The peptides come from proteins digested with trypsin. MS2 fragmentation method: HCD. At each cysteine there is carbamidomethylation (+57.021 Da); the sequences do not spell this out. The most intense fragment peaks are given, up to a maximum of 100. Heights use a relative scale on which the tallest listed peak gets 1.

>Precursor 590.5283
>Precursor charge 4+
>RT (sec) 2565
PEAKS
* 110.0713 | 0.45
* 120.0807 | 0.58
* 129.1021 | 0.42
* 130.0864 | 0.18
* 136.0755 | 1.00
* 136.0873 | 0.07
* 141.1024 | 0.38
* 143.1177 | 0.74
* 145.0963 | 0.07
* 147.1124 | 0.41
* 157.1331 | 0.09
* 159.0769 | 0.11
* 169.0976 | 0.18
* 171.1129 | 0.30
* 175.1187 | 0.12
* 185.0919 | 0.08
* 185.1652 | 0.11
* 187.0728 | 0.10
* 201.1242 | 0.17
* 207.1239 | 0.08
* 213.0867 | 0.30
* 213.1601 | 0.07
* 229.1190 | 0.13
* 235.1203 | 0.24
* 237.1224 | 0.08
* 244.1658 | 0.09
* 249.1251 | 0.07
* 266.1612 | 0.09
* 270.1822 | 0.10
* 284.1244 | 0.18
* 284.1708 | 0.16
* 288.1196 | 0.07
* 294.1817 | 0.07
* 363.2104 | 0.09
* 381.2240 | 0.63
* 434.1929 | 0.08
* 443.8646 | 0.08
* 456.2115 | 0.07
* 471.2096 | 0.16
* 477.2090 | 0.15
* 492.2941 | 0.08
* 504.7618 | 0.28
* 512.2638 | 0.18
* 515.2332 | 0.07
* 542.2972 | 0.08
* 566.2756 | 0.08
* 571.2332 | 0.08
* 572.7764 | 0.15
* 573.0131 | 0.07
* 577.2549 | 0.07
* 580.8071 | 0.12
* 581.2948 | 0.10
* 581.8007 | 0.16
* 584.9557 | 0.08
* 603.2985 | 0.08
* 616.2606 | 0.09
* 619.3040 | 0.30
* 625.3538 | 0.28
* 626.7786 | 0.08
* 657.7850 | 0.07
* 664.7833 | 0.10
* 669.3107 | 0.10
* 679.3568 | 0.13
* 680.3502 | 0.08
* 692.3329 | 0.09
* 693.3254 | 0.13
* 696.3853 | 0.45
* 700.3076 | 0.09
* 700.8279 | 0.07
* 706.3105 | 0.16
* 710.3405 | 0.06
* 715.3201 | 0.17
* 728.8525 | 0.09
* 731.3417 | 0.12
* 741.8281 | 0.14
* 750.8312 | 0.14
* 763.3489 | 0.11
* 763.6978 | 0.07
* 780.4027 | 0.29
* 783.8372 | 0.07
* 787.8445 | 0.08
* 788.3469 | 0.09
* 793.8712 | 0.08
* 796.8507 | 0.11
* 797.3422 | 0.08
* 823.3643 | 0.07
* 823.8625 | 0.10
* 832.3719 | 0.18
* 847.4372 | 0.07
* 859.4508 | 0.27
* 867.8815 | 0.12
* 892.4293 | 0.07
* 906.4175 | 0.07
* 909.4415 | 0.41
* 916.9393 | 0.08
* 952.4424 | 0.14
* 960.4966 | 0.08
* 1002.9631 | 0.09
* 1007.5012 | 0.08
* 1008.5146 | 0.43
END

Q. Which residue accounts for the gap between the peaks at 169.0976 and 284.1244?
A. Between the peaks lies a gap of 115.0268, matching aspartate (D), for which the residue mass is 115.0269.

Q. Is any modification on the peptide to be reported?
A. No.

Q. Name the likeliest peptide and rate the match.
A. APDATADMGRHEFTYALMPHK [99%]

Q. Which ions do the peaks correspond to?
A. [(110.0713, "H immonium"), (120.0807, "F immonium"), (129.1021, "y(1)-H2O"), (130.0864, "y(1)-NH3"), (136.0755, "Y immonium"), (141.1024, "a(2)"), (147.1124, "y(1)"), (159.0769, "internal-DA-CO"), (169.0976, "b(2)"), (185.0919, "internal-PD-CO"), (187.0728, "internal-DA"), (207.1239, "internal-PH-CO"), (213.0867, "internal-PD"), (235.1203, "internal-PH"), (249.1251, "internal-FT"), (266.1612, "y(2)-H2O"), (284.1244, "b(3)"), (284.1708, "y(2)"), (288.1196, "internal-DAT"), (381.2240, "y(3)"), (456.2115, "b(5)"), (512.2638, "y(4)"), (571.2332, "internal-PDATAD"), (625.3538, "y(5)"), (626.7786, "b(12) 2+"), (679.3568, "y(6)-NH3"), (696.3853, "y(6)"), (700.3076, "b(13) 2+"), (741.8281, "b(14)-H2O 2+"), (750.8312, "b(14) 2+"), (763.3489, "y(20) 3+"), (823.3643, "b(15)-H2O 2+"), (823.8625, "b(15)-NH3 2+"), (832.3719, "b(15) 2+"), (859.4508, "y(7)"), (867.8815, "b(16) 2+"), (916.9393, "y(15) 2+"), (952.4424, "y(16) 2+"), (960.4966, "y(8)"), (1002.9631, "y(17) 2+")]

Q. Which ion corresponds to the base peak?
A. The peak at m/z 136.0755 belongs to Y immonium, i.e. the immonium ion of tyrosine.

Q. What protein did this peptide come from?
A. Alpha-mannosidase 2C1 (Man2c1, Q91W89, Mus musculus), residues 891 to 911.

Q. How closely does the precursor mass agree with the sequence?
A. We calculate m/z 590.5294, so the error is -1.9 ppm.